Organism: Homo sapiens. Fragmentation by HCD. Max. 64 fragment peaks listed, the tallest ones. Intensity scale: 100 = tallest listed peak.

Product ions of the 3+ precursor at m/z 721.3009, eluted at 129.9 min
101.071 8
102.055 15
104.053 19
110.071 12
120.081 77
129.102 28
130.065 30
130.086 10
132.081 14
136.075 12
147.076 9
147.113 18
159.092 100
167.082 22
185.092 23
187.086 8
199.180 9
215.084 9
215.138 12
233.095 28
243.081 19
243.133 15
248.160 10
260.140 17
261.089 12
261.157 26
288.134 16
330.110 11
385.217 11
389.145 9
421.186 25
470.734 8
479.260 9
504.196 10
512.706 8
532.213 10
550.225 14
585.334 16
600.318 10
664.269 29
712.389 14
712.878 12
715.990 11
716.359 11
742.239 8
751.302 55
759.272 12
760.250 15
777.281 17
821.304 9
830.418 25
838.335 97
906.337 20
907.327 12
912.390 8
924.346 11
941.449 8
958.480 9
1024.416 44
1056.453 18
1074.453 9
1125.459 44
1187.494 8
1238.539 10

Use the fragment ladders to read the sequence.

From precursor m/z 721.3009 and charge 3+, the neutral mass comes to 2160.881 Da.

y-ion ladder, read starting at the C-terminus, from H2O plus a proton (19.018):
y1 147.113: +128.095 = K
y2 261.157: +114.044 = N
y3 421.186: +160.029 = C(+57.02)
y4 550.225: +129.039 = E
y5 664.269: +114.044 = N
y6 751.302: +87.033 = S
y7 838.335: +87.033 = S
y8 1024.416: +186.081 = W
y9 1125.459: +101.043 = T
y10 1238.539: +113.080 = L/I
Interval from the last y ion to the full peptide (MH+): 923.35 = an unassigned stretch

b series | from N-terminus | start H+ (1.007):
b2 261.089: +260.082 = a gap that fits E + M (order open)
b ion 777.281: +516.192 = an unassigned stretch
b ion 924.346: +147.065 = F

Together the steps give [260.082 Da][516.192 Da]FLTWSSNEC(+57.02)NK, with each open stretch written as its mass. Mass does not tell L from I, so L stands for either.

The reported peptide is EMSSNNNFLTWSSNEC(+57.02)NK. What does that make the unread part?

- EM: calculated 260.083, observed 260.082
- SSNNN: calculated 516.193, observed 516.192
Whole peptide: calculated 2160.884 Da, measured 2160.881.

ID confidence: very high, 99%
Labelled peaks:
y(1): 147.113
y(2): 261.157
y(3): 421.186
y(4): 550.225
y(5): 664.269
y(6): 751.302
y(7): 838.335
y(8): 1024.416
y(8)²⁺: 512.706
y(9): 1125.459
y(10): 1238.539
b(2): 261.089
b(7): 777.281
b(8): 924.346
y(1)-H2O: 129.102
y(1)-NH3: 130.086
y(4)-H2O: 532.213
y(7)-NH3: 821.304
y(8)-NH3²⁺: 504.196
b(2)-H2O: 243.081
b(3)-H2O: 330.110
b(7)-H2O: 759.272
b(7)-NH3: 760.250
b(8)-H2O: 906.337
b(8)-NH3: 907.327
a(1): 102.055
a(2): 233.095
int LT: 215.138
int TW-CO: 260.140
int TW: 288.134
immonium M: 104.053
immonium F: 120.081
immonium W: 159.092